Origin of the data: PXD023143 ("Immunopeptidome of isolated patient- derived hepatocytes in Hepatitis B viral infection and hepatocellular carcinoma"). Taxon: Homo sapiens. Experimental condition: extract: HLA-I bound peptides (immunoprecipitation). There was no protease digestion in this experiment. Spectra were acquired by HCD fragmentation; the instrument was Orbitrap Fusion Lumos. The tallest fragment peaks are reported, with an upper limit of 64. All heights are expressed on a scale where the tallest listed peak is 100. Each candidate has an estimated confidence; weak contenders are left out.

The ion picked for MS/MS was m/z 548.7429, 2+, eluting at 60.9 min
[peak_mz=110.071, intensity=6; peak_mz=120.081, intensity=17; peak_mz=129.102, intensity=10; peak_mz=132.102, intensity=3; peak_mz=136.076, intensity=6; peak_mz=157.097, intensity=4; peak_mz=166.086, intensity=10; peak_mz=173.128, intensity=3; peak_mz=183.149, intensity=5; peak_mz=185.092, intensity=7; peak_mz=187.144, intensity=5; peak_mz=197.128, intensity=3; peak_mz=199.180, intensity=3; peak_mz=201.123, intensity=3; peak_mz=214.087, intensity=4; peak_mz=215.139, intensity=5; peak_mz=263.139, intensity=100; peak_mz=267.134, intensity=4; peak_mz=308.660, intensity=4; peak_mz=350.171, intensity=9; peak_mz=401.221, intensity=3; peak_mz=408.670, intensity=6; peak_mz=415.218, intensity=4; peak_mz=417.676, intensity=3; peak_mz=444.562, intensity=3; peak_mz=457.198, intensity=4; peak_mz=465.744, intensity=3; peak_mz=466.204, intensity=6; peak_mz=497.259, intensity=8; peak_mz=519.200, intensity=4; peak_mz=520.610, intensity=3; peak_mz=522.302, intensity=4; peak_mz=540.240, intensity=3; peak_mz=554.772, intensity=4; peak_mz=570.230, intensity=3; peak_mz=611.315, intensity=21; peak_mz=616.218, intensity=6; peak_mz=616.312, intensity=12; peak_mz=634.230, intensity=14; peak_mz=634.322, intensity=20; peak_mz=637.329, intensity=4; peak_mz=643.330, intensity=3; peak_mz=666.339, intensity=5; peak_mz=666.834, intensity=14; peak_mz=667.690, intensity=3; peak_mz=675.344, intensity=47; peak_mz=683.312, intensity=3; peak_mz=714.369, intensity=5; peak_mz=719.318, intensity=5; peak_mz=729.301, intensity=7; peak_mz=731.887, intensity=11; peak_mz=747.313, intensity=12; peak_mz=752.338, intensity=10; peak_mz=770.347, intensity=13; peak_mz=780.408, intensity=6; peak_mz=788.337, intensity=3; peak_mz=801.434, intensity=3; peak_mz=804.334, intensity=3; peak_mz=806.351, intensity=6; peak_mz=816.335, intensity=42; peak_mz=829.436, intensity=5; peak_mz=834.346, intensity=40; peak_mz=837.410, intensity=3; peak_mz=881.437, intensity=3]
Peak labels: 166.086: y1, 263.139: y2, 350.171: y3, 634.230: b5, 747.313: b6, 834.346: b7, 417.676: b7^2+, 466.204: b8^2+, 570.230: b5-64, 616.218: b5-18, 683.312: b6-64, 729.301: b6-18, 770.347: b7-64, 816.335: b7-18, 408.670: b7-18^2+, 457.198: b8-18^2+, 719.318: a6, 806.351: a7, 157.097: internal SP-28, 173.128: internal SI-28, 185.092: internal SP, 201.123: internal SI, 110.071: imm H, 120.081: imm F
Candidates:
  FM[Oxidation]DHSISPF: near certain
Modified residues: oxidation on M2 | Molecular formula: C50H69N11O15S | Theoretical neutral mass: 1095.4695 Da | Precursor mass error: +1.6 ppm | Share of listed intensity explained: 55% | Cleavages seen: 4 of 8 | Neutral mass: 1095.471 Da